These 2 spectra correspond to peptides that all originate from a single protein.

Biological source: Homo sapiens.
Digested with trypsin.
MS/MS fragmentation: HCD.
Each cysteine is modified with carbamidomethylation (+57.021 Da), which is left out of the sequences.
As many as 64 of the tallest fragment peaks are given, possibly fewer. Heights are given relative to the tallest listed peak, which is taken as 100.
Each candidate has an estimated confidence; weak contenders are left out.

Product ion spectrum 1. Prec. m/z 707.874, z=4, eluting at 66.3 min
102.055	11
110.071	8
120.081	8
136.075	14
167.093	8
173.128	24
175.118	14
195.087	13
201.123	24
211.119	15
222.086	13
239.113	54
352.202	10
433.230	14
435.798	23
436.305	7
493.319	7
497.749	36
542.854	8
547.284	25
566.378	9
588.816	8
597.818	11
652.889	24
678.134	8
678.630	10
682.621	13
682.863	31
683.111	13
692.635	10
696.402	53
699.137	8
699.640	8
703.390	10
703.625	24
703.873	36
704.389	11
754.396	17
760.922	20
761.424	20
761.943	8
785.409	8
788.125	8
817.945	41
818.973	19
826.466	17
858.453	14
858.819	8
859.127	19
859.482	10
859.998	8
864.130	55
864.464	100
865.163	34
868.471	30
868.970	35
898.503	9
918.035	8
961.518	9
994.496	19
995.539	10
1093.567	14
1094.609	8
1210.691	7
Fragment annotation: 175.118 y1 +R, 435.798 y7++, 493.319 y8++ +D, 542.854 y9++ +V, 652.889 y11++ +GY, 696.402 y12++ +S, 760.922 y13++ +E, 817.945 y14++ +N, 868.471 y15++ +T, 864.130 y22+++, 682.621 y23++++ +H, 239.113 b2 +TH, 352.202 b3 +L, 433.230 b7++, 994.496 b8 +E, 497.749 b8++, 1093.567 b9 +V, 547.284 b9++, 597.818 b10++ +T, 211.119 a2, 703.625 parent-NH3++++, 173.128 int. VT-CO, 201.123 int. VT, 102.055 immonium E, 110.071 immonium H, 136.075 immonium Y, 703.873 parent-NH3++++ 13C, 761.424 y13++ 13C, 864.464 y22+++ 13C, 868.970 y15++ 13C
Sequence: THLDRLEEVTNESGYVDVLTLLRR [0.99]

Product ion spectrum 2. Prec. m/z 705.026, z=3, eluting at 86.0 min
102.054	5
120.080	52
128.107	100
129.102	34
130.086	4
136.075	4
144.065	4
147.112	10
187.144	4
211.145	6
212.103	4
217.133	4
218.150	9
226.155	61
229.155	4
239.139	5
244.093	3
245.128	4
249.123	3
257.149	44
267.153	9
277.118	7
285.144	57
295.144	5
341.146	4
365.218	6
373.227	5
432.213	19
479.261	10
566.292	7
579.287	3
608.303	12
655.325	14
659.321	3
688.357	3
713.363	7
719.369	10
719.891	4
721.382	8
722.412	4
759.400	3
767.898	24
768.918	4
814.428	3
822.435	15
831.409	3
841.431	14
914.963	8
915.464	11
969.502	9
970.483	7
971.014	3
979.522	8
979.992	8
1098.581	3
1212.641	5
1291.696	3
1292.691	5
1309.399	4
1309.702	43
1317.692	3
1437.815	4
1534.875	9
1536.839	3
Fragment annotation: 147.112 y1 +K, 218.150 y2 +A, 365.218 y3 +F, 479.261 y4 +N, 608.303 y5 +E, 721.382 y6 +L, 822.435 y7 +T, 969.502 y8 +F, 655.325 y11++ +PNE, 719.369 y12++ +K, 767.898 y13++ +P, 841.431 y14++ +F, 914.963 y15++ +F, 285.144 b2 +(ac)-LE, 432.213 b3 +F, 579.287 b4 +F, 129.102 y1-H2O, 130.086 y1-NH3, 970.483 y16-H2O++, 128.107 a1, 257.149 a2, 212.103 int. PN, 217.133 int. FP-CO, 226.155 int. PK, 244.093 int. NE, 245.128 int. FP, 249.123 int. FT, 277.118 int. EF, 295.144 int. FF, 341.146 int. PNE, 566.292 int. PKPNE, 713.363 int. PKPNEF, 102.054 immonium E, 120.080 immonium F, 915.464 y15++ 13C
Sequence: (ac)-LEFFPKPNEFTLENFAK [0.99]

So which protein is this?
Aromatase (CYP19A1, P11511).

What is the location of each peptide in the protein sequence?
THLDRLEEVTNESGYVDVLTLLRR (170-193), LEFFPKPNEFTLENFAK (404-420).

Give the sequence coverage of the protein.
41 of its 503 residues (8%).